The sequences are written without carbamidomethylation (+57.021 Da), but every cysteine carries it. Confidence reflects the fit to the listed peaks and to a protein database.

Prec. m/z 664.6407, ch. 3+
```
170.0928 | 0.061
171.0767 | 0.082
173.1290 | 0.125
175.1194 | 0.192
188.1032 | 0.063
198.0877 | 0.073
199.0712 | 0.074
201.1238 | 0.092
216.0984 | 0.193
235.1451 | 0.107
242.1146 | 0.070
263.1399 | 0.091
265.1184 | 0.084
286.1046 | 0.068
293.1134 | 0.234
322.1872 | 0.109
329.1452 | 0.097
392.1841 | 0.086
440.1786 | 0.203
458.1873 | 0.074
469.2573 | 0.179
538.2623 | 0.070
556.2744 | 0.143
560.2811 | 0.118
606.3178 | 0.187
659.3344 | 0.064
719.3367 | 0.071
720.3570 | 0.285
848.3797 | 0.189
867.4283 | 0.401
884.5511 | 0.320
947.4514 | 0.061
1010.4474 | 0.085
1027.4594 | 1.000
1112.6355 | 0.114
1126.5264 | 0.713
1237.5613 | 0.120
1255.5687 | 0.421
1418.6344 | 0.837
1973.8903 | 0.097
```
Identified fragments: y1 +R at 175.1194; y2 +F at 322.1872; y3 +F at 469.2573; y4 +H at 606.3178; y5 +N at 720.3570; y6 +F at 867.4283; y7 +C at 1027.4594; y8 +V at 1126.5264; y9 +E at 1255.5687; y10 +Y at 1418.6344; b2 +QS at 216.0984; y9-H2O at 1237.5613; b2-H2O at 198.0877; b2-NH3 at 199.0712; b3-NH3 at 286.1046; b5-NH3 at 458.1873; b6-H2O at 556.2744; b7-H2O at 719.3367; b8-H2O at 848.3797; b9-H2O at 947.4514; a2 at 188.1032; internal TV-CO at 173.1290; internal TV at 201.1238; internal VY-CO at 235.1451; internal VY at 263.1399; internal YE-CO at 265.1184; internal YE at 293.1134; internal VYE at 392.1841
Best match: QSSATVYEVCFNHFFR (confidence 99%)
PTMs: only the fixed ones
Molecular formula: C90H126N24O26S
Monoisotopic mass: 1990.8996 Da
Share of listed intensity explained: 82%
Measured neutral mass: 1990.900 Da
Peptide ends: one end was not made by the enzyme

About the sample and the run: The sample material stems from Enterobacter cloacae. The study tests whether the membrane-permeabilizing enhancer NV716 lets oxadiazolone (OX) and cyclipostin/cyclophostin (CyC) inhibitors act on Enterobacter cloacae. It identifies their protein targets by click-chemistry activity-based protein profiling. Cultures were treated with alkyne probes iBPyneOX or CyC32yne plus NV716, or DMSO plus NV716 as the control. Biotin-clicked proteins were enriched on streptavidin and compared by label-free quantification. Sample details: strain: ATCC 23355; material: cell lysate; extract: streptavidin enrichment of click-labelled proteins. Proteins were digested with trypsin. Instrument for these spectra: Q Exactive Plus. The peak lists were processed by MaxQuant, which moves fragments of known charge to their 1+ m/z.